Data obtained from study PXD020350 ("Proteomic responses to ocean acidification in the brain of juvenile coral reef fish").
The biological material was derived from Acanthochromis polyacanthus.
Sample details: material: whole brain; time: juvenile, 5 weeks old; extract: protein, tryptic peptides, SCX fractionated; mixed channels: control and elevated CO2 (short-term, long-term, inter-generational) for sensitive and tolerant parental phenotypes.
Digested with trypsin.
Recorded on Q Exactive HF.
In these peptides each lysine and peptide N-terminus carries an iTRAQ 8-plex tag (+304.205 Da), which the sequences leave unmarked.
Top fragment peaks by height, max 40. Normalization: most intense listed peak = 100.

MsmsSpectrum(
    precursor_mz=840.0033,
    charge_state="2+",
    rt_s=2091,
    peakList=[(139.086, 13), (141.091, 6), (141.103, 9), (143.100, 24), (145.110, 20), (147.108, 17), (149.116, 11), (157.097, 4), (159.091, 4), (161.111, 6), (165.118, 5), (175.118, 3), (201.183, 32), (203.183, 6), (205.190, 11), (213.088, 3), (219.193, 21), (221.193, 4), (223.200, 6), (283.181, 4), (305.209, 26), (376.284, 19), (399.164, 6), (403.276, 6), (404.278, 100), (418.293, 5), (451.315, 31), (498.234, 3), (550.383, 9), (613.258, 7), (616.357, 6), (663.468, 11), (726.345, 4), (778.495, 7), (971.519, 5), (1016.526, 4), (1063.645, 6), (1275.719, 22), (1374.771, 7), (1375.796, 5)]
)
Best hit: VPDWVDLVK (99%)
Stretches of unproven order: P2-D3, W4-V5
Assigned peaks: Imm-W = 159.091, int(PD) = 213.088, cleaved tag = 305.209, a1 = 376.284, int(PDW) = 399.164, b1 = 404.278, y1 = 451.315, int(PDWV) = 498.234, y2 = 550.383, int(PDWVD) = 613.258, b3 = 616.357, y3 = 663.468, int(PDWVDL) = 726.345, y4 = 778.495, b6 = 1016.526, y6 = 1063.645, y8 = 1275.719